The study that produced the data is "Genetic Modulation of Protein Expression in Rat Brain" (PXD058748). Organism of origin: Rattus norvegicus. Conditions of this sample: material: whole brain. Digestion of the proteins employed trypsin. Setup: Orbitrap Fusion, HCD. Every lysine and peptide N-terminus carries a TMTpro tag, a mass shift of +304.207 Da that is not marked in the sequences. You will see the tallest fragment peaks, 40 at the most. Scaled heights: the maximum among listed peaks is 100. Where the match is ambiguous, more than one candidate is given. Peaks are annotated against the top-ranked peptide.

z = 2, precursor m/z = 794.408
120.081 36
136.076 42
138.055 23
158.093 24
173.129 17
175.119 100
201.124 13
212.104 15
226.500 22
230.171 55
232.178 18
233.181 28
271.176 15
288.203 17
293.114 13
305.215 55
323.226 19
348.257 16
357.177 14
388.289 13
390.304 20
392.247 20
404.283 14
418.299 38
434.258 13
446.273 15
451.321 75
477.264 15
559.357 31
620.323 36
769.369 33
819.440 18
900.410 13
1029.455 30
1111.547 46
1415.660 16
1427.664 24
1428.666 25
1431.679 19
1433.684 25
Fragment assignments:
y1 175.12
y2 288.20
y4 446.27
y5 559.36
y7 819.44
y9 1111.55
b2 477.26
b4 769.37
b5 900.41
b6 1029.46
y1-NH3 158.09
y2-NH3 271.18
imm. Y 136.08
cleaved tag 305.22
Proposed sequence: GDYEMEIASLR (prob. 99%)
Modified residues: only the fixed ones | Calculated mass: 1586.7935 Da | Share of listed intensity explained: 42% | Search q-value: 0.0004 | Species: Rattus norvegicus | Measured neutral mass: 1586.801 Da | Order not fixed by the main ion series: G1-D2, Y3-E4, A8-S9